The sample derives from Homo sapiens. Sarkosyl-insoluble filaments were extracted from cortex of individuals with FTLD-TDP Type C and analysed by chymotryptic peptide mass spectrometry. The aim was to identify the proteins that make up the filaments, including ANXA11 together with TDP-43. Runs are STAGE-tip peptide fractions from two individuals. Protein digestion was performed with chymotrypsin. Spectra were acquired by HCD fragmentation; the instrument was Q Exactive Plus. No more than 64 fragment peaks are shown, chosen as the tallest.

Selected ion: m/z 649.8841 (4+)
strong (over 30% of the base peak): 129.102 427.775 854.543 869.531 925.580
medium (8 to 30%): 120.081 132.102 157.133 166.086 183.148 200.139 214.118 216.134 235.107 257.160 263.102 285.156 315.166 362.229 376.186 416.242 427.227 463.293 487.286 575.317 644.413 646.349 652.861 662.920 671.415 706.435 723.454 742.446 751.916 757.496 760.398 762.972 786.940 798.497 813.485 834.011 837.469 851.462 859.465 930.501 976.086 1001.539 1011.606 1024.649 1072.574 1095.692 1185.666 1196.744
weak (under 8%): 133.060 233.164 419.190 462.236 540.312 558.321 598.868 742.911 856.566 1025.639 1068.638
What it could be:
1. AKDFLAGGVAAAISKTAVAPIERVKL (near certain, 99%)
Monoisotopic mass: 2595.5112 Da; Precursor mass error: -1.5 ppm; Share of listed intensity explained: 71%; Cleavages seen: 20 of 25; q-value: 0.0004; Source protein: ADP/ATP translocase 2 (SLC25A5, P05141); Residues: 9-34; Protein's organism: Homo sapiens; Residues whose order the peaks leave open: A1-K2, E22-K25
Assigned peaks: 120.08 = Imm-F; 132.10 = y1+; 200.14 = b2+; 214.12 = GGV internal; 216.13 = SK internal; 235.11 = DF-CO internal; 263.10 = DF internal; 285.16 = AGGV internal; 315.17 = b3+; 376.19 = DFL internal; 427.78 = y7++; 462.24 = b4+; 463.29 = y8++; 575.32 = b5+; 598.87 = y11++; 644.41 = y5+; 646.35 = b6+; 662.92 = y12++; 706.44 = y13++; 723.45 = PIERVK internal; 742.91 = b16-NH3++; 757.50 = y6+; 760.40 = b8+; 762.97 = y14++; 786.94 = b17++; 798.50 = y15++; 834.01 = y16++; 854.54 = y7+; 859.47 = b9+; 869.53 = y17++; 925.58 = y8+; 930.50 = b10+; 976.09 = y20++; 1001.54 = b11+; 1011.61 = y21++; 1024.65 = y9+; 1072.57 = b12+; 1095.69 = y10+; 1185.67 = b13+; 1196.74 = y11+